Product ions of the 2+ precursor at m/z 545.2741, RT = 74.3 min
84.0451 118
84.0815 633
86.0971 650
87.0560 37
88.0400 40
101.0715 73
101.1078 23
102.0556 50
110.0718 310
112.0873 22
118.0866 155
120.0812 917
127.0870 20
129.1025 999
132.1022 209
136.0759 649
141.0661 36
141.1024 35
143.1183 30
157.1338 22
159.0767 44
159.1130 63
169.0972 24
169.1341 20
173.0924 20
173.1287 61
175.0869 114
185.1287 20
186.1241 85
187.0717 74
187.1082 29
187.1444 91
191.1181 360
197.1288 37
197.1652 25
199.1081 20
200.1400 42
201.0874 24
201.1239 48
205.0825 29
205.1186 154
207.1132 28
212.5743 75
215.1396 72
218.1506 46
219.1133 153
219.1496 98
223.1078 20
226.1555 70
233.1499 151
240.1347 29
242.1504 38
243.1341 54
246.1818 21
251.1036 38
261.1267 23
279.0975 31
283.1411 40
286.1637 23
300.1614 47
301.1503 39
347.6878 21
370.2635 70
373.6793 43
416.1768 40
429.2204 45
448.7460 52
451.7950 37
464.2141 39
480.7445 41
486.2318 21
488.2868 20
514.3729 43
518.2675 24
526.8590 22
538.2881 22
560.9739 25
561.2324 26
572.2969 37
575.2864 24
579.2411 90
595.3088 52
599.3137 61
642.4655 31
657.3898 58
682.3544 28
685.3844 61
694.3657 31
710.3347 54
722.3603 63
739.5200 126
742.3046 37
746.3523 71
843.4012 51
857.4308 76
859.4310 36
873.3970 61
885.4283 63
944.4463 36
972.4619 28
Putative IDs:
* FVDRGFYSV - very strong
Modified residues: none; Calculated mass: 1088.5291 Da; Explained intensity: 26%; Source protein: Serine/threonine-protein phosphatase 4 catalytic subunit (PPP4C, P60510); Stretches of unproven order: F1-V2, D3-R4
Peak identities: immonium D (88.04), immonium R-NH3 (112.09), y1 (118.09), immonium F (120.08), immonium Y (136.08), y2-H2O (187.11), y2 (205.12), a2 (219.15), b4 (518.27), b5 (575.29), a6 (694.37), b6 (722.36), y7 (843.40), a7 (857.43), b7 (885.43), b8 (972.46)

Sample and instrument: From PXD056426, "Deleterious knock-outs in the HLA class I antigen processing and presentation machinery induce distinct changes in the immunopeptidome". The specimen is from Homo sapiens. Conditions of this sample: strain: HAP1; material: cultured cells; extract: HLA class I immunopeptides (W6/32 immunoprecipitation). Protease: none. Spectra from Q Exactive HF, fragmentation method HCD.